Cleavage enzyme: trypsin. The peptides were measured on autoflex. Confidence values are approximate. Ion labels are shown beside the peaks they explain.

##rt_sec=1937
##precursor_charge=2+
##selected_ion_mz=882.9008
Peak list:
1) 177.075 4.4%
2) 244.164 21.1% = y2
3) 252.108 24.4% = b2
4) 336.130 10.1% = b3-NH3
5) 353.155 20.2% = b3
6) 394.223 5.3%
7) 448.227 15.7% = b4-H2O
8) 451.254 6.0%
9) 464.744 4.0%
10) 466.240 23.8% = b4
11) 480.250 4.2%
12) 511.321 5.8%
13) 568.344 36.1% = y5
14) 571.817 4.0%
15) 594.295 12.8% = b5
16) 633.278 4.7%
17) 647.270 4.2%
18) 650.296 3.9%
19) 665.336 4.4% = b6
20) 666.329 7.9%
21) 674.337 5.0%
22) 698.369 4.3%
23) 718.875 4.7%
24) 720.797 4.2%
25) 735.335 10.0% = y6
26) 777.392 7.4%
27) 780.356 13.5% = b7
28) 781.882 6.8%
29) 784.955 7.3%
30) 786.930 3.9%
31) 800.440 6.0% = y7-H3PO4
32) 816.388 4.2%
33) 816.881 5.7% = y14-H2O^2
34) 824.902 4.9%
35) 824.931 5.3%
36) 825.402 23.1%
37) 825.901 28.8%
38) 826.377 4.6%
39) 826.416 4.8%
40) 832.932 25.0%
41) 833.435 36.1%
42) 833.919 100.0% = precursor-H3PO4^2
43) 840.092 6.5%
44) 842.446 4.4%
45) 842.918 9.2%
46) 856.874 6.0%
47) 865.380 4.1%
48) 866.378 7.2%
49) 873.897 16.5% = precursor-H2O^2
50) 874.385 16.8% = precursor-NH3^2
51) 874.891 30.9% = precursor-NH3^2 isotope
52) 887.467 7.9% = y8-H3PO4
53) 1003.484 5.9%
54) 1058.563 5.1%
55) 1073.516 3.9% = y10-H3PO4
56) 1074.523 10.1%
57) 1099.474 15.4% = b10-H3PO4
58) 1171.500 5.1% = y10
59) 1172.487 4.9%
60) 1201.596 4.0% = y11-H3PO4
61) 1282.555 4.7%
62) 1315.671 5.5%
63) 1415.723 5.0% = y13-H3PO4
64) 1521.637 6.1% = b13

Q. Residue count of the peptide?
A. 15 amino acid residues.

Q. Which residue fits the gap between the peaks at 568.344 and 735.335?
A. The separation is 166.991, consistent with serine (S) with phosphorylation at residue mass 166.998.

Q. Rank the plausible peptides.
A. {"NHTLQADSYS[Phospho]PNLPK": "95%"}

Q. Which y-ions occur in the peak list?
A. y2, y5, y6 and y10.

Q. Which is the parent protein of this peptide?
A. Tyrosine-protein phosphatase non-receptor type 22 (PTPN22, Q9Y2R2), residues 316 to 330.

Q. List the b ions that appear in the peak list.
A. b2, b3, b4, b5, b6, b7 and b13.

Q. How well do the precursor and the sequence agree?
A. The calculated m/z comes out at 882.9013, for an error of -0.5 ppm.